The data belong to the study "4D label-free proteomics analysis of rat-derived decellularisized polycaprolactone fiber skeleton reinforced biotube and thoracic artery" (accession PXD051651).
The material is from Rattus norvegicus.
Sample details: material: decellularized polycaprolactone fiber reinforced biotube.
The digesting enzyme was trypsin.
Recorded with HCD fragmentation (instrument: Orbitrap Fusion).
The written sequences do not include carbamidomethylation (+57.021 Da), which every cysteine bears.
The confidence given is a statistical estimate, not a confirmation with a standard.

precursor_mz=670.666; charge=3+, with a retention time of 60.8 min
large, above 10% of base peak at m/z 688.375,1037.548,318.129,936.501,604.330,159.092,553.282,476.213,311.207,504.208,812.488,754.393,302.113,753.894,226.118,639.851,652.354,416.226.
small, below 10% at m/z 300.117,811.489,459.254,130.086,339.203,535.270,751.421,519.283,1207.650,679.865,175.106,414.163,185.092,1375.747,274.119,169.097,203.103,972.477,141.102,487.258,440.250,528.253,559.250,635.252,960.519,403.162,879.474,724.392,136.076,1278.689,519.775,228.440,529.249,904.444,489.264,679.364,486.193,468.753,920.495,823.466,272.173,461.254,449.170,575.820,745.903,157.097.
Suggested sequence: TTDWMPAGITGQVVHGSPR, very strong, 99%
Modified residues: none
Formula: C87H136N26O27S
Theoretical neutral mass: 2008.9789 Da
Intensity explained: 79%
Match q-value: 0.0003
Organism: Rattus norvegicus
Precursor neutral mass: 2008.976 Da
Residues whose order the peaks leave open: G16-S17, P18-R19
Peak identities:
141.102  internal-PA-CO
159.092  imm W
169.097  internal-PA
175.106  a2
185.092  b2-H2O
203.103  b2
226.118  internal-PAG
272.173  y2
274.119  internal-DW-CO
300.117  b3-H2O
302.113  internal-DW
318.129  b3
339.203  internal-PAGI
403.162  internal-TDW
416.226  y4
440.250  y8++
468.753  y9++
476.213  a4
486.193  b4-H2O
504.208  b4
519.283  y10++
535.270  y5-H2O
553.282  y5
575.820  y11++
604.330  y12++
635.252  b5
639.851  y13++
652.354  y6
679.364  y14-H2O++
679.865  y14-NH3++
688.375  y14++
751.421  y7
753.894  y15++
754.393  y15++ isotope
879.474  y8
904.444  y17++
936.501  y9
1037.548  y10
1207.650  y12
1278.689  y13
1375.747  y14